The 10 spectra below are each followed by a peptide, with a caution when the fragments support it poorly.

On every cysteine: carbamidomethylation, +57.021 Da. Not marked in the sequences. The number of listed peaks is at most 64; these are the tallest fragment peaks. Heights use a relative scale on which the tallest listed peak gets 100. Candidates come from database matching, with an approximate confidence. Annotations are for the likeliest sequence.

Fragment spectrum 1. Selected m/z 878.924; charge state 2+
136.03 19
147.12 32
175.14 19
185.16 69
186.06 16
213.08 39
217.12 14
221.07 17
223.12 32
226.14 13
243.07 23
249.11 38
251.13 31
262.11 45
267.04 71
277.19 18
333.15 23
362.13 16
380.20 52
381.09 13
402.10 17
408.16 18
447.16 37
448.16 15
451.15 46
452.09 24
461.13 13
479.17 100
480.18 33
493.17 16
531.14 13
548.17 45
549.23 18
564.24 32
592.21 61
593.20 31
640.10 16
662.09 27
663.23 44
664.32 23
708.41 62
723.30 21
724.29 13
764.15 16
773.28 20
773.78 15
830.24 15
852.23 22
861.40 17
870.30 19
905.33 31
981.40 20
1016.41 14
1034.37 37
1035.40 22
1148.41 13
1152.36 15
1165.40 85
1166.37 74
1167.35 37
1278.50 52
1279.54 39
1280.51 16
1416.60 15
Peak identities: no assignments
Best hit: no peptide assigned

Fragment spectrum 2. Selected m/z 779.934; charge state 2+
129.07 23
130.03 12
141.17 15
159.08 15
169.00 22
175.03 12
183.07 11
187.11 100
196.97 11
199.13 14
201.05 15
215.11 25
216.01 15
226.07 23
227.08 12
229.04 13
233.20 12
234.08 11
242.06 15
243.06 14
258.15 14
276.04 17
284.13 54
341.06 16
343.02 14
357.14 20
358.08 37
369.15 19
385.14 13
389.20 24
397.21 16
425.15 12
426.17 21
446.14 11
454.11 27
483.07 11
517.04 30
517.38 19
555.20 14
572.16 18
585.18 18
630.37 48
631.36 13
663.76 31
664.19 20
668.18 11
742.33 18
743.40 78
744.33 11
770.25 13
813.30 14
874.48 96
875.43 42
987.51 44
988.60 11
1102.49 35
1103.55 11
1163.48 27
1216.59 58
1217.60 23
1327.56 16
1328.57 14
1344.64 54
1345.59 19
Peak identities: 276.04 is y2 +SR(+14.02), 389.20 is y3 +L, 517.04 is y4 +Q, 630.37 is y5 +L, 743.40 is y6 +L, 874.48 is y7 +M, 987.51 is y8 +I, 1102.49 is y9 +D, 1216.59 is y10 +N, 1344.64 is y11 +Q, 215.11 is b2 +TI, 343.02 is b3 +Q, 572.16 is b5 +ND, 258.15 is y2-H2O, 663.76 is y11-H2O^2+, 196.97 is b2-H2O, 555.20 is b5-NH3, 668.18 is b6-NH3, 187.11 is a2, 631.36 is y5 isotope, 744.33 is y6 isotope, 875.43 is y7 isotope, 988.60 is y8 isotope, 1103.55 is y9 isotope, 1217.60 is y10 isotope, 1345.59 is y11 isotope
Best hit: TIQNDIMLLQLSR(+14.02) 70%

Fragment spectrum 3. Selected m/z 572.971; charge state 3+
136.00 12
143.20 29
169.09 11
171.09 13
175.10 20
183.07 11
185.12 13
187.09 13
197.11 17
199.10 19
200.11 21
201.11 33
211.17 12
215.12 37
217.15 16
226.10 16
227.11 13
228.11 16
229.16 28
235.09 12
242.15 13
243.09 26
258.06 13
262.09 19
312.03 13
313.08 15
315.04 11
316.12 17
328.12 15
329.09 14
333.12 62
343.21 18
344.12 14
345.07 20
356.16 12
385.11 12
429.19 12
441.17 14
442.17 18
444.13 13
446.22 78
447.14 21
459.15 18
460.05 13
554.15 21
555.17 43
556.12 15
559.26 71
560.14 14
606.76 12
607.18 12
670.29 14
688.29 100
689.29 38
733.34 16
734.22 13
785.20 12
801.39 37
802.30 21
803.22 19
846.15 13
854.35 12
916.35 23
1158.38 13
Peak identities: no assignments
Best hit: unknown

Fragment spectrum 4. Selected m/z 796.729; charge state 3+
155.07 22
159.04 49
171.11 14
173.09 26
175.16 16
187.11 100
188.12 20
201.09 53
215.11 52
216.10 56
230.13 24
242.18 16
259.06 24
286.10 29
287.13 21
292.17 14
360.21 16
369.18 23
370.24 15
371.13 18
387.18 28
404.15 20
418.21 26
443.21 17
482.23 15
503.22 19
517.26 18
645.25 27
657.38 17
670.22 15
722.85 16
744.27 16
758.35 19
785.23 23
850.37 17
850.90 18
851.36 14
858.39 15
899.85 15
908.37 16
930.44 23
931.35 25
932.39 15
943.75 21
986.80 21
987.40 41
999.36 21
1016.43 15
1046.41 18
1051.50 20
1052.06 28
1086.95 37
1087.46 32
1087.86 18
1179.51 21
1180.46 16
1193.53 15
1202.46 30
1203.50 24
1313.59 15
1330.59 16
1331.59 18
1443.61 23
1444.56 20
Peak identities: 670.22 is y6, 785.23 is y7 +D, 999.36 is y9 +DV, 858.39 is y15^2+, 930.44 is y16^2+ +E(+14.02), 987.40 is y17^2+ +N, 1051.50 is y18^2+ +E, 1086.95 is y19^2+ +A, 216.10 is b2 +TN, 230.13 is y2-H2O, 850.90 is b15-H2O^2+, 259.06 is a3, 645.25 is a6
Best hit: TNAENE(+14.02)FVTIKKDVDGAYMTK 25%; else TNAE(+14.02)NEFVTIKKDVDGAYMTK 10%
The peaks do not settle the modification site.

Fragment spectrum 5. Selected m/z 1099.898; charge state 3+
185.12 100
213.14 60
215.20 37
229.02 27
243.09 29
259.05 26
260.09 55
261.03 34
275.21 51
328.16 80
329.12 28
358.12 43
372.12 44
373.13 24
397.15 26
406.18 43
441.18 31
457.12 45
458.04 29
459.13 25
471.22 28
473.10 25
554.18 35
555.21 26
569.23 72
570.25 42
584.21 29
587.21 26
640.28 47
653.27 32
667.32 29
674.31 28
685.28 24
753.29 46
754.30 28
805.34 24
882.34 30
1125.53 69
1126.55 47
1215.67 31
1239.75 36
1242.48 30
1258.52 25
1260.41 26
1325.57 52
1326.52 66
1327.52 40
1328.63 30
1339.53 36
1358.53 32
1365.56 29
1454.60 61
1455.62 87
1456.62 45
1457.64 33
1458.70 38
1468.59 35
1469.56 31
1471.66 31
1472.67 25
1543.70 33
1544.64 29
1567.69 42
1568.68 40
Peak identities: 275.21 is y2 +KK, 406.18 is y3 +M, 569.23 is y4 +Y, 640.28 is y5 +A, 753.29 is y6 +L, 882.34 is y7 +E, 1125.53 is y9 +NE, 1325.57 is y11 +SL, 1454.60 is y12 +E, 1567.69 is y13 +I, 1543.70 is y26^2+, 213.14 is b2 +VL, 328.16 is b3 +D, 457.12 is b4 +E, 229.02 is b4^2+, 1215.67 is b11, 1471.66 is b13 +LE(+14.02), 1365.56 is b24^2+, 653.27 is b6-H2O, 185.12 is a2, 754.30 is y6 isotope, 1126.55 is y9 isotope, 1472.67 is b13 isotope, 1568.68 is y13 isotope
Best hit: VLDELTLSKTDLE(+14.02)MQIESLNEELAYMKK 60%; else VLDELTLSKTDLEMQIE(+14.02)SLNEELAYMKK 20%
The peaks do not settle the modification site.

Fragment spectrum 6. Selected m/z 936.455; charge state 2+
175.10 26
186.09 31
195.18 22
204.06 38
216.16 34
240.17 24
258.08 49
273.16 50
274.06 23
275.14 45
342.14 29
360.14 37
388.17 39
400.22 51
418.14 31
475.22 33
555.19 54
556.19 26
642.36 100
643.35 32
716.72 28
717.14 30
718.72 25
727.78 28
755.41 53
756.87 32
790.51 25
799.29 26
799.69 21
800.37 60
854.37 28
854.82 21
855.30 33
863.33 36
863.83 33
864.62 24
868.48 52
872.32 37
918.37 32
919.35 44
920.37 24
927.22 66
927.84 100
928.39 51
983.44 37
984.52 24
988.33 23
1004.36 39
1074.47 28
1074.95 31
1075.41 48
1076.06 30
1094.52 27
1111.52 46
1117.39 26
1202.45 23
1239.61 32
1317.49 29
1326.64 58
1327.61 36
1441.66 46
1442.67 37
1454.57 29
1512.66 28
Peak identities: 275.14 is y2 +QK, 418.14 is y3 +E(+14.02), 555.19 is y4 +H, 642.36 is y5 +S, 755.41 is y6 +L, 868.48 is y7 +L, 983.44 is y8 +D, 1111.52 is y9 +Q, 1239.61 is y10 +K, 1326.64 is y11 +S, 1441.66 is y12 +D, 1512.66 is y13 +A, 756.87 is y13^2+, 800.37 is y14^2+ +S, 273.16 is b3 +SGQ, 360.14 is b4 +S, 1004.36 is b10, 1117.39 is b11 +L, 1317.49 is b13 +LS, 1454.57 is b14 +H, 727.78 is b14^2+, 799.29 is b15^2+ +E(+14.02), 863.33 is b16^2+ +Q, 1094.52 is y9-NH3, 342.14 is b4-H2O, 790.51 is b15-H2O^2+, 927.22 is precursor-H2O^2+, 556.19 is y4 isotope, 643.35 is y5 isotope, 984.52 is y8 isotope, 1327.61 is y11 isotope, 1442.67 is y12 isotope
Best hit: SGQSADSKQDLLSHE(+14.02)QK 90%

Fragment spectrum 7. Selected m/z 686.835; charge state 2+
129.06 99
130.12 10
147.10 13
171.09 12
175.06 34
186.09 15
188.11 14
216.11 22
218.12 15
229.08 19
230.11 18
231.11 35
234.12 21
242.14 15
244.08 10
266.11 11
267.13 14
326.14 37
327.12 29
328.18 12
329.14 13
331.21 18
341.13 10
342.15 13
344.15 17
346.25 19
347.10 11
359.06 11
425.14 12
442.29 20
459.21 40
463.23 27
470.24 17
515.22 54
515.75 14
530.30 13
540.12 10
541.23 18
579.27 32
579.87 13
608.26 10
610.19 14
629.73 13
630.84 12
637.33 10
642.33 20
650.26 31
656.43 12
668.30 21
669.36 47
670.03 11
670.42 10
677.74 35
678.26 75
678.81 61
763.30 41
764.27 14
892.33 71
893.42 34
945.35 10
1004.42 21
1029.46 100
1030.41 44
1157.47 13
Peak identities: 175.06 is y1 +R, 650.26 is y5, 763.30 is y6 +I, 892.33 is y7 +E, 1029.46 is y8 +H, 515.22 is y8^2+, 1157.47 is y9 +K, 579.27 is y9^2+, 629.73 is y10^2+ +T, 216.11 is b2 +NT, 344.15 is b3 +K, 610.19 is b5 +HE, 463.23 is b4-H2O, 188.11 is a2, 326.14 is b3-H2O or y5^2+, 678.26 is precursor-H2O^2+, 678.81 is precursor-NH3^2+, 764.27 is y6 isotope, 893.42 is y7 isotope, 1030.41 is y8 isotope
Best hit: NTKHEISE(+14.02)MNR 70%

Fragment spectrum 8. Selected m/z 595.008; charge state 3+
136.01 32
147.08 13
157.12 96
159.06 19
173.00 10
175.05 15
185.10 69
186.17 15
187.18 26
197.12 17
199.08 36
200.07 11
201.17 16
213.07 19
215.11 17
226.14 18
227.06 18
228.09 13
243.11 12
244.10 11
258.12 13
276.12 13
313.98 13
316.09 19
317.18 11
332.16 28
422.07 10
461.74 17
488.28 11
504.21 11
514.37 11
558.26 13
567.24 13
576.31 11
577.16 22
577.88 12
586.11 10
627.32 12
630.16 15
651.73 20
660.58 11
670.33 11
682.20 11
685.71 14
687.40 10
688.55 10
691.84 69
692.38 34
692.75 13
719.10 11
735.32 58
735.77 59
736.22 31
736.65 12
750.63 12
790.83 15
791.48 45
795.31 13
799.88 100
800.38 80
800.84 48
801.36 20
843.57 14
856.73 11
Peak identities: 147.08 is y1 +K, 332.16 is y4 +GGA, 558.26 is y6 +IL, 691.84 is y13^2+, 735.77 is y14^2+ +S, 799.88 is y15^2+ +E, 856.73 is y16^2+ +L, 185.10 is b2 +AL, 627.32 is b6, 577.88 is b10^2+, 258.12 is y3-NH3, 157.12 is a2, 201.17 is y2-NH3 or b4^2+
Best hit: ALESPER(+14.02)PFLAILGGAK 45%; else ALESPE(+14.02)RPFLAILGGAK 40%
The peaks do not settle the modification site.

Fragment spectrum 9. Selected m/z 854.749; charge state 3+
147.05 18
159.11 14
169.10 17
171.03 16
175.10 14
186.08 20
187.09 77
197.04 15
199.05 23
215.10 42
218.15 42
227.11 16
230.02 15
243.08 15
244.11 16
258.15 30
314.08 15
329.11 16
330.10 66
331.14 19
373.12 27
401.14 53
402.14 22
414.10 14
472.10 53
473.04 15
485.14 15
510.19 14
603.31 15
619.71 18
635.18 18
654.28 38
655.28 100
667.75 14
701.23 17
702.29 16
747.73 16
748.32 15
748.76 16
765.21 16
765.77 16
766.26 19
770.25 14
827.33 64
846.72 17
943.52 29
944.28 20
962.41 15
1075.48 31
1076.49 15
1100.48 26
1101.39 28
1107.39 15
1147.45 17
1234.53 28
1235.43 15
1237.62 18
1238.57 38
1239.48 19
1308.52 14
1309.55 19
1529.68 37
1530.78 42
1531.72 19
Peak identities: 175.10 is y1 +R, 401.14 is y3 +II, 962.41 is y7, 1147.45 is y9 +GK, 1234.53 is y10 +S, 667.75 is y11^2+ +V, 1529.68 is y13 +PV, 765.77 is y13^2+, 199.05 is b2 +TP, 171.03 is a2, 1235.43 is y10 isotope, 1530.78 is y13 isotope
Best hit: TPCTVSCNIPVVSGKECEE(+14.02)IIR 15%; else TPCTVSCNIPVVSGKECE(+14.02)EIIR 15%; else TPCTVSCNIPVVSGKE(+14.02)CEEIIR 10%
The peaks do not settle the modification site.

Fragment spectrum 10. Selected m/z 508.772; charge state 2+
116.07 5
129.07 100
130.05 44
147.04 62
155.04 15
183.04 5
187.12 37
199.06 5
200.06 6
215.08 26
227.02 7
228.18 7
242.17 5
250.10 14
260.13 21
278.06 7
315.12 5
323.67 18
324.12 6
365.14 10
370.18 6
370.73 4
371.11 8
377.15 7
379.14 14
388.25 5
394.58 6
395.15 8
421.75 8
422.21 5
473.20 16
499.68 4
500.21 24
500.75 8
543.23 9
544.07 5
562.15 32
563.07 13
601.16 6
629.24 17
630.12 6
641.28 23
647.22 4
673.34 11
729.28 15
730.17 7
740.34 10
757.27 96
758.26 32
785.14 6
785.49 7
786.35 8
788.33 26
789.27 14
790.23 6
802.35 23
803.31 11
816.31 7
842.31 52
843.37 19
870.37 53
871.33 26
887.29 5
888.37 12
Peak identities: 147.04 is y1 +K, 260.13 is y2 +I, 388.25 is y3 +Q, 673.34 is y5 +RE, 802.35 is y6 +E, 473.20 is y7^2+ +E(+14.02), 215.08 is b2 +AE(+14.02), 629.24 is b5 +ERE, 757.27 is b6 +Q, 379.14 is b6^2+, 870.37 is b7 +I, 129.07 is y1-H2O, 242.17 is y2-H2O, 370.18 is y3-H2O, 740.34 is b6-NH3, 187.12 is a2, 729.28 is a6, 499.68 is precursor-H2O^2+, 630.12 is b5 isotope, 758.26 is b6 isotope, 803.31 is y6 isotope, 871.33 is b7 isotope
Best hit: AE(+14.02)EREQIK 90%

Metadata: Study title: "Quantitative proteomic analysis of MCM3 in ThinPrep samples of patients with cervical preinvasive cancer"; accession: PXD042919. This one is from Homo sapiens. enzyme=trypsin. Fragment m/z values are accurate only to about 0.5.